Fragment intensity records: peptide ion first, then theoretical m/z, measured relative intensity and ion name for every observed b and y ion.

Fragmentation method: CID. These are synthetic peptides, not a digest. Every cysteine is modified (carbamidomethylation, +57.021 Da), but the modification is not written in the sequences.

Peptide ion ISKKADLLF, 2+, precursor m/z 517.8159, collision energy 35
166.0863 [12] (y1+)
201.1234 [14] (b2+)
229.1603 [3] (b4++)
279.1703 [11] (y2+)
322.1923 [1] (b6++)
378.7343 [7] (b7++)
392.2544 [7] (y3+)
417.7578 [9] (y7++)
435.2764 [100] (b8++)
457.3133 [3] (b4+)
461.2738 [31] (y8++)
507.2813 [1] (y4+)
528.3504 [4] (b5+)
578.3184 [1] (y5+)
643.3774 [16] (b6+)
706.4134 [9] (y6+)
756.4614 [69] (b7+)
834.5084 [11] (y7+)
869.5455 [30] (b8+)
921.5404 [9] (y8+)

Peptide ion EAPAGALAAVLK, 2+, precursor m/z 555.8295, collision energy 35
201.0870 [1] (b2+)
260.1969 [3] (y2+)
298.1397 [1] (b3+)
343.2340 [1] (y7++)
359.2653 [3] (y3+)
369.1768 [1] (b4+)
371.7447 [1] (y8++)
407.2633 [1] (y9++)
426.1983 [1] (b5+)
430.3024 [5] (y4+)
455.7896 [100] (y10++)
491.3082 [1] (y11++)
497.2354 [1] (b6+)
501.3395 [10] (y5+)
610.3195 [1] (b7+)
614.4236 [25] (y6+)
681.3566 [1] (b8+)
685.4607 [4] (y7+)
742.4822 [10] (y8+)
752.3937 [1] (b9+)
813.5193 [2] (y9+)
851.4622 [1] (b10+)
910.5720 [7] (y10+)
964.5462 [1] (b11+)

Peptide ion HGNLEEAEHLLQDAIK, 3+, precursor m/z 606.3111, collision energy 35
195.0876 [4] (b2+)
223.6341 [1] (y4++)
260.1969 [3] (y2+)
276.1323 [1] (b5++)
309.1306 [3] (b3+)
331.2340 [19] (y3+)
340.6536 [1] (b6++)
344.2054 [1] (y6++)
376.1721 [1] (b7++)
422.2146 [5] (b4+)
440.6934 [1] (b8++)
446.2609 [5] (y4+)
469.2769 [24] (y8++)
509.2229 [100] (b9++)
533.7982 [4] (y9++)
551.2573 [22] (b5+)
565.7649 [48] (b10++)
569.3168 [24] (y10++)
574.3195 [15] (y5+)
622.3069 [16] (b11++)
633.8381 [15] (y11++)
680.2998 [19] (b6+)
686.3362 [13] (b12++)
687.4036 [63] (y6+)
698.3594 [6] (y12++)
743.8497 [89] (b13++)
751.3369 [12] (b7+)
754.9014 [14] (y13++)
779.3682 [88] (b14++)
800.4876 [41] (y7+)
811.9229 [35] (y14++)
835.9103 [19] (b15++)
840.4336 [70] (y15++)
880.3795 [44] (b8+)
937.5466 [13] (y8+)
1017.4385 [5] (b9+)
1066.5891 [4] (y9+)
1130.5225 [3] (b10+)
1137.6262 [2] (y10+)
1243.6066 [2] (b11+)
1266.6688 [1] (y11+)
1371.6652 [1] (b12+)
1395.7114 [1] (y12+)
1557.7292 [1] (b14+)

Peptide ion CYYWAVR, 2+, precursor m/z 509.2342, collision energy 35
175.1190 [8] (y1+)
266.1555 [1] (y4++)
274.1874 [8] (y2+)
324.1013 [30] (b2+)
345.2245 [24] (y3+)
347.6872 [2] (y5++)
429.2189 [1] (y6++)
487.1646 [36] (b3+)
531.3038 [45] (y4+)
673.2439 [6] (b4+)
694.3671 [100] (y5+)
744.2810 [5] (b5+)
843.3494 [7] (b6+)
857.4304 [3] (y6+)

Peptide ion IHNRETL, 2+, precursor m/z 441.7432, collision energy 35
132.1019 [1] (y1+)
233.1496 [4] (y2+)
251.1503 [38] (b2+)
261.1508 [1] (b4++)
316.6718 [1] (y5++)
325.6721 [3] (b5++)
362.1922 [4] (y3+)
365.1932 [3] (b3+)
376.1959 [29] (b6++)
385.2012 [100] (y6++)
518.2933 [4] (y4+)
521.2943 [2] (b4+)
632.3362 [83] (y5+)
650.3369 [4] (b5+)
751.3846 [2] (b6+)
769.3951 [6] (y6+)

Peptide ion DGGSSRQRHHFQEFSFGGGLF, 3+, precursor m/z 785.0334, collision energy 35
279.1703 [1] (y2+)
317.1092 [1] (b4+)
336.1918 [1] (y3+)
393.2133 [1] (y4+)
404.1412 [1] (b5+)
422.7047 [1] (b8++)
450.2347 [1] (y5+)
491.2341 [1] (b9++)
559.7635 [2] (b10++)
560.2423 [2] (b6+)
597.3031 [2] (y6+)
633.2977 [4] (b11++)
684.3351 [3] (y7+)
686.8196 [8] (y12++)
688.3009 [2] (b7+)
697.3270 [5] (b12++)
755.3491 [1] (y13++)
761.8483 [9] (b13++)
831.4036 [1] (y8+)
833.3997 [1] (y14++)
835.3826 [9] (b14++)
844.4020 [1] (b8+)
878.8986 [3] (b15++)
897.4290 [1] (y15++)
952.4328 [15] (b16++)
960.4462 [1] (y9+)
975.4796 [1] (y16++)
980.9435 [10] (b17++)
981.4609 [6] (b9+)
1018.9955 [1] (y17++)
1037.9650 [100] (b19++)
1062.5116 [2] (y18++)
1088.5048 [1] (y10+)
1091.0223 [1] (y19++)
1094.5070 [41] (b20++)
1118.5198 [1] (b10+)
1119.5330 [1] (y20++)
1235.5731 [1] (y11+)
1265.5883 [1] (b11+)
1372.6321 [1] (y12+)
1393.6469 [1] (b12+)
1509.6909 [1] (y13+)

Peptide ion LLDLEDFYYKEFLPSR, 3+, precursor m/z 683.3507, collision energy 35
227.1754 [4] (b2+)
236.6475 [1] (y4++)
262.1510 [1] (y2+)
310.1818 [1] (y5++)
342.2024 [4] (b3+)
359.2037 [5] (y3+)
455.2864 [2] (b4+)
472.2878 [3] (y4+)
520.2822 [1] (y8++)
584.3290 [2] (b5+)
601.8138 [2] (y9++)
619.3562 [4] (y5+)
650.8266 [1] (b10++)
675.3481 [3] (y10++)
699.3560 [1] (b6+)
715.3479 [2] (b11++)
732.8615 [7] (y11++)
748.3988 [3] (y6+)
788.8821 [2] (b12++)
797.3828 [15] (y12++)
845.4242 [3] (b13++)
846.4244 [2] (b7+)
853.9249 [13] (y13++)
876.4938 [1] (y7+)
893.9506 [1] (b14++)
911.4384 [100] (y14++)
937.4666 [1] (b15++)
967.9803 [8] (y15++)
1009.4877 [1] (b8+)
1039.5571 [1] (y8+)
1172.5510 [1] (b9+)
1202.6205 [1] (y9+)
1300.6460 [1] (b10+)
1349.6888 [1] (y10+)
1429.6886 [1] (b11+)
1464.7158 [1] (y11+)
1576.7570 [1] (b12+)

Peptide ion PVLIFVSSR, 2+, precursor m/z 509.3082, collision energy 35
175.1190 [2] (y1+)
197.1284 [31] (b2+)
262.1510 [5] (y2+)
298.1635 [1] (y5++)
310.2125 [40] (b3+)
349.1830 [17] (y3+)
411.2476 [2] (y7++)
423.2966 [30] (b4+)
448.2514 [24] (y4+)
570.3650 [15] (b5+)
595.3198 [78] (y5+)
669.4334 [11] (b6+)
708.4039 [51] (y6+)
756.4655 [5] (b7+)
821.4880 [100] (y7+)
843.4974 [1] (b8+)
920.5564 [5] (y8+)